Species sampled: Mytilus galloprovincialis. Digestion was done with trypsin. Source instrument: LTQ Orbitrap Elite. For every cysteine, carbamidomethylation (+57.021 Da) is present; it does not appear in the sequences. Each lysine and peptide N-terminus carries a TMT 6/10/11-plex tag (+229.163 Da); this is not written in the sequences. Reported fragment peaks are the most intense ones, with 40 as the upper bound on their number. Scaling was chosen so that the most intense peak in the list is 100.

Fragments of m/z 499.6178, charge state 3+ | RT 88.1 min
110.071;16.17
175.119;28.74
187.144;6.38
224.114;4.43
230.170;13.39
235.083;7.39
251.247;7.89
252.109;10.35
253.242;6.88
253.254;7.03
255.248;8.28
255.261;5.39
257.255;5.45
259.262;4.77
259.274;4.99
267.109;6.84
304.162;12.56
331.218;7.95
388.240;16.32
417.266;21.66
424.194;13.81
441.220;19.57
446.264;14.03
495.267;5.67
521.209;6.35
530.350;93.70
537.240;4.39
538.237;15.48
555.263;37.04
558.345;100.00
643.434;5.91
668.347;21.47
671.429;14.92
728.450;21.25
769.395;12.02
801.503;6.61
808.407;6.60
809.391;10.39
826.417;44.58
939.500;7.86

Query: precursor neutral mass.
It comes to 1495.832 Da, via (m/z − 1.00728) × 3.

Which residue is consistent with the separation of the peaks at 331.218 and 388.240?
Subtraction gives 57.022, which matches the residue mass of glycine (G) (57.021).

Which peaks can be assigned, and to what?
b4+ = 558.35, a4+ = 530.35, y7+ = 826.42, y4+ = 555.26, y1+ = 175.12, a3+ = 417.27, y5+ = 668.35, b6+ = 728.45, y3+ = 441.22, b2+ = 388.24, imm. H = 110.07, y4-NH3+ = 538.24, b5+ = 671.43, y3-NH3+ = 424.19, tag ion = 230.17, y2+ = 304.16, y6+ = 769.40, y7-NH3+ = 809.39, int(NH) = 252.11, b1+ = 331.22, y8+ = 939.50, int(HE) = 267.11, y7-H2O+ = 808.41, a5+ = 643.43, int(NH-CO) = 224.11

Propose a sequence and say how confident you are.
TGGLLGTLNHER (99%)

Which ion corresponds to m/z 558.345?
The ion b4+ accounts for m/z 558.345: the first 4 residues (TGGL), charge 1+.

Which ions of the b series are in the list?
b1, b2, b4, b5 and b6.